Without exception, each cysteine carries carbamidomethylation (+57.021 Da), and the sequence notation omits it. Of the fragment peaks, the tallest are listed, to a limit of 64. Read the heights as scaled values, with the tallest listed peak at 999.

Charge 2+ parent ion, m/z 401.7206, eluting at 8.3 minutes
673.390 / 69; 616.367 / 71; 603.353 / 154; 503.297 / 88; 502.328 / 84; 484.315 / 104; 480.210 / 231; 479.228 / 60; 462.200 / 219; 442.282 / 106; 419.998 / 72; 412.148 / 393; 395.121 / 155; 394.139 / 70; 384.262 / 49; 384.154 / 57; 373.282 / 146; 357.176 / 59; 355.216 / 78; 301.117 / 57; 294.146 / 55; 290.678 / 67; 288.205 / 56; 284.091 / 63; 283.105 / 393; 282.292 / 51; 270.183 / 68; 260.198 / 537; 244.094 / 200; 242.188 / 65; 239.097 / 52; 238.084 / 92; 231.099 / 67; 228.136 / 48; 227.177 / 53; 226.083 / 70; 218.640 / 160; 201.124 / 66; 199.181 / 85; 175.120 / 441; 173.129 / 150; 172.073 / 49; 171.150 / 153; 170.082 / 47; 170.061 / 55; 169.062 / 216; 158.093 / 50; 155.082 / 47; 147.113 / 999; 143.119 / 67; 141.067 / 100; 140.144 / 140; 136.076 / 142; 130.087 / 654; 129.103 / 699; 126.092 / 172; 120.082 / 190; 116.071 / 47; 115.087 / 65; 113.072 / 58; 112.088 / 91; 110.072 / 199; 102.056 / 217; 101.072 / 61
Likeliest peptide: EGNEIIK
Confidence: 99%
Theoretical neutral mass: 801.4232 Da; Mass error: +4.2 ppm; Cleavages seen: 6 of 6; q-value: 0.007; Precursor neutral mass: 801.427 Da
Peak labels:
  147.11 y1
  260.20 y2
  373.28 y3
  502.33 y4
  616.37 y5
  673.39 y6
  301.12 b3
  129.10 y1-H2O
  130.09 y1-NH3
  242.19 y2-H2O
  484.32 y4-H2O
  169.06 b2-H2O
  283.11 b3-H2O
  284.09 b3-NH3
  412.15 b4-H2O
  102.06 a1
  172.07 internal GN
  199.18 internal II-CO
  226.08 internal NE-H2O
  227.18 internal II
  244.09 internal NE
  357.18 internal NEI
  170.06 b2-H2O M+1

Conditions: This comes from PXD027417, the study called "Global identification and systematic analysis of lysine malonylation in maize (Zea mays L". Sample origin: Zea mays. Qualitative survey of lysine malonylation in maize young leaves. Leaf protein pooled from three plants was digested, fractionated and enriched with an anti-malonyllysine antibody, then analysed by LC-MS/MS to map malonylation sites; there is no comparison between conditions. Conditions of this sample: strain: Qingnong-11; material: young leaves; time: four-leaf stage; setting: greenhouse, 25 °C; extract: anti-malonyllysine antibody enrichment of tryptic peptides. Digested with trypsin. Acquisition: HCD on Q Exactive Plus.